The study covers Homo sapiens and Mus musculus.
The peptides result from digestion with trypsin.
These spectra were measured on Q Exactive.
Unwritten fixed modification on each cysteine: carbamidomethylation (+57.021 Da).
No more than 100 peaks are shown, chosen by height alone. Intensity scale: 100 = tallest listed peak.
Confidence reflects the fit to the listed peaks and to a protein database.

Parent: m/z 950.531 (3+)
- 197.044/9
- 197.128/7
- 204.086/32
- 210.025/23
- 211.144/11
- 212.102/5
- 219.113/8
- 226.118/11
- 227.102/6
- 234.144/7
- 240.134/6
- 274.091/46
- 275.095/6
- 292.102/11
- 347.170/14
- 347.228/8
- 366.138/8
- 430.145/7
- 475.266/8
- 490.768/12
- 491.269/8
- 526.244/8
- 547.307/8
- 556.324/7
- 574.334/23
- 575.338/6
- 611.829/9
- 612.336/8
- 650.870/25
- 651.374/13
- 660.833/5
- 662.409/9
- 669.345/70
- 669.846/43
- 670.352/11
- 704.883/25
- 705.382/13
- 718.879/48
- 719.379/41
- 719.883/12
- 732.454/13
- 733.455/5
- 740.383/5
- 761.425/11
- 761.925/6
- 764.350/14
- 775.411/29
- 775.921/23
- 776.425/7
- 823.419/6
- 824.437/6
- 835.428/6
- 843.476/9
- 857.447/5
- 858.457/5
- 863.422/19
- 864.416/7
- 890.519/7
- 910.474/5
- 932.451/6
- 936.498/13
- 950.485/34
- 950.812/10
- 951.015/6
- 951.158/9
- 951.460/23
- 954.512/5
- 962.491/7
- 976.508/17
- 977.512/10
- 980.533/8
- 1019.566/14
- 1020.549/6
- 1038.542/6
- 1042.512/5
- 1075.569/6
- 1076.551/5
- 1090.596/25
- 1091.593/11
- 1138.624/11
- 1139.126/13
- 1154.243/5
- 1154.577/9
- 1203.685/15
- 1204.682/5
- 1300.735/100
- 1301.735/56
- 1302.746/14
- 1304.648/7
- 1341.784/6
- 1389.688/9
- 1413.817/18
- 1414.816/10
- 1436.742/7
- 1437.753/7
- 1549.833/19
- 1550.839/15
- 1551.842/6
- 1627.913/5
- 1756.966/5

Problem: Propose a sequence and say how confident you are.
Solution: FAQKVPTAHLEDVLPLAEDITTILSK [0.99]

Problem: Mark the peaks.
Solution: 197.128 [internal VP] | 211.144 [internal LP] | 219.113 [b2] | 234.144 [y2] | 347.170 [b3] | 347.228 [y3] | 475.266 [b4] | 490.768 [b9^2+] | 491.269 [b9^2+ iso1] | 547.307 [b10^2+] | 556.324 [b5-18] | 574.334 [b5] | 575.338 [b5 iso1] | 611.829 [b11^2+] | 612.336 [b11^2+ iso1] | 650.870 [y12^2+] | 651.374 [y12^2+ iso1] | 660.833 [b12-17^2+] | 662.409 [y6] | 669.345 [b12^2+] | 669.846 [b12^2+ iso1] | 670.352 [b12^2+ iso2] | 718.879 [b13^2+] | 719.379 [b13^2+ iso1] | 719.883 [b13^2+ iso2] | 843.476 [b8] | 890.519 [y8] | 980.533 [b9] | 1019.566 [y9] | 1090.596 [y10] | 1091.593 [y10 iso1] | 1138.624 [y21^2+] | 1139.126 [y21^2+ iso1] | 1203.685 [y11] | 1204.682 [y11 iso1] | 1300.735 [y12] | 1301.735 [y12 iso1] | 1302.746 [y12 iso2] | 1413.817 [y13] | 1414.816 [y13 iso1] | 1436.742 [b13] | 1437.753 [b13 iso1] | 1549.833 [b14] | 1550.839 [b14 iso1] | 1551.842 [b14 iso2] | 1627.913 [y15] | 1756.966 [y16]

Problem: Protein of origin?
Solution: Vitamin D-binding protein (GC, Q3MHN5, Bos taurus), residues 239 to 264.

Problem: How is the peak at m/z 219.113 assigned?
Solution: The peak at m/z 219.113 is assigned to b2, which represents the first 2 residues (FA), charge 1+.